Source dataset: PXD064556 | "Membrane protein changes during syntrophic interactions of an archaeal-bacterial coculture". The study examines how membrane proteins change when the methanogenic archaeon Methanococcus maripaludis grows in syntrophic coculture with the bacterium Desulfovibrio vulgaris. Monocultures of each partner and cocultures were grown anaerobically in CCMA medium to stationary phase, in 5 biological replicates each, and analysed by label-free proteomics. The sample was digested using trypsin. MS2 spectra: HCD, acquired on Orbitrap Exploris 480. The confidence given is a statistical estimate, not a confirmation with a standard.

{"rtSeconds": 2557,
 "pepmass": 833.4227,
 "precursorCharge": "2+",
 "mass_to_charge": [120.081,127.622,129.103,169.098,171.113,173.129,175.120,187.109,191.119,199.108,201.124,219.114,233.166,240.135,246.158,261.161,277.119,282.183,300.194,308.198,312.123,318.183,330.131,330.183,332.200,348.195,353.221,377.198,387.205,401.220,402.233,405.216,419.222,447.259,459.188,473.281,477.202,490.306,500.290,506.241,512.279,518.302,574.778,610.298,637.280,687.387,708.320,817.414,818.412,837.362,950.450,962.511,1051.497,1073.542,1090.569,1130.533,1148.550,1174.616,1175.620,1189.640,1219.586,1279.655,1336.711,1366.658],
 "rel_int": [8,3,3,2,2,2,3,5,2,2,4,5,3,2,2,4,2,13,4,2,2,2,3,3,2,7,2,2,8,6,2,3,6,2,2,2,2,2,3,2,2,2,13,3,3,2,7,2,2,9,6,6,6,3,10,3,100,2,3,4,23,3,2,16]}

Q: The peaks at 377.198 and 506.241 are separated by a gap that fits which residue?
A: A gap of 129.043 fits glutamate (E), residue mass 129.043.

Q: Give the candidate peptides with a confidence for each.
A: VSIFAPTLEAMEMAR
Confidence: 0.99
Lower-ranked matches: nothing close

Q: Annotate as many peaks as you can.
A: 1148.550 = y10, 1219.586 = y11, 1366.658 = y12, 574.778 = y10++, 282.183 = b3-H2O, 837.362 = y7, 120.081 = F immonium, 348.195 = internal SIF, 708.320 = y6, 950.450 = y8, 1051.497 = y9, 187.109 = b2, 219.114 = internal FA, 201.124 = internal SI, 300.194 = b3, 261.161 = internal IF, 175.120 = y1, 330.183 = internal SIF-H2O, 610.298 = y11++, 500.290 = b5-H2O, 637.280 = y5, 1130.533 = y10-H2O, 233.166 = internal IF-CO, 377.198 = y3, 490.306 = a5, 199.108 = internal PT, 246.158 = y2, 447.259 = b4, 173.129 = internal SI-CO, 332.200 = internal IFA, 506.241 = y4, 191.119 = internal FA-CO, 169.098 = b2-H2O, 171.113 = internal PT-CO, 518.302 = b5

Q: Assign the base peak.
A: m/z 1148.550 = y10; the last 10 residues (PTLEAMEMAR), charge 1+.

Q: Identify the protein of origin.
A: Polyribonucleotide nucleotidyltransferase (pnp, Q72ER6, Nitratidesulfovibrio vulgaris), residues 601 to 615.